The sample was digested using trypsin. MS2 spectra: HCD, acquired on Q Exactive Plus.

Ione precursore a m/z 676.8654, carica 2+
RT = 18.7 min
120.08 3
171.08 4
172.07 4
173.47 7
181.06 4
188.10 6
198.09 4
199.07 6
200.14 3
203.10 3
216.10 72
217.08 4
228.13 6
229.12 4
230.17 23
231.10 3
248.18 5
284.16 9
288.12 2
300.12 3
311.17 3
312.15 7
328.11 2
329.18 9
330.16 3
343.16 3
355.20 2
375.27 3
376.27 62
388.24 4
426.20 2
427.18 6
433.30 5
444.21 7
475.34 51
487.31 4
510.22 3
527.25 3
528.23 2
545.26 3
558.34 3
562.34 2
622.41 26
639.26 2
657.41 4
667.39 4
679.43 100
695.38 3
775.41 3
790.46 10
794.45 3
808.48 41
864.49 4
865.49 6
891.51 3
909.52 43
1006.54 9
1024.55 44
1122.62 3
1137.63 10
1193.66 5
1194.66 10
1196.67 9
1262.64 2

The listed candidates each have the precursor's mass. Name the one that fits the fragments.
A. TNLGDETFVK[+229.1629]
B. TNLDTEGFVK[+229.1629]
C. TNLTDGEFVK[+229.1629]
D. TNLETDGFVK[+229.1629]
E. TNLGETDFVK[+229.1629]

Selected: B, TNLDTEGFVK[+229.1629].

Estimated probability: 0.99
Fragment matches: 376.27 = y1; 475.34 = y2; 622.41 = y3; 679.43 = y4; 808.48 = y5; 909.52 = y6; 1024.55 = y7; 1137.63 = y8; 216.10 = b2; 329.18 = b3; 444.21 = b4; 545.26 = b5; 790.46 = y5-H2O; 891.51 = y6-H2O; 1006.54 = y7-H2O; 198.09 = b2-H2O; 199.07 = b2-NH3; 311.17 = b3-H2O; 312.15 = b3-NH3; 426.20 = b4-H2O; 427.18 = b4-NH3; 527.25 = b5-H2O; 528.23 = b5-NH3; 188.10 = a2; 200.14 = NL-CO internal; 203.10 = TE-CO internal; 217.08 = DT internal; 228.13 = NL internal; 229.12 = LD internal; 231.10 = TE internal; 288.12 = TEG internal; 330.16 = LDT internal; 343.16 = NLD internal; 120.08 = immonium F; 230.17 = intact tag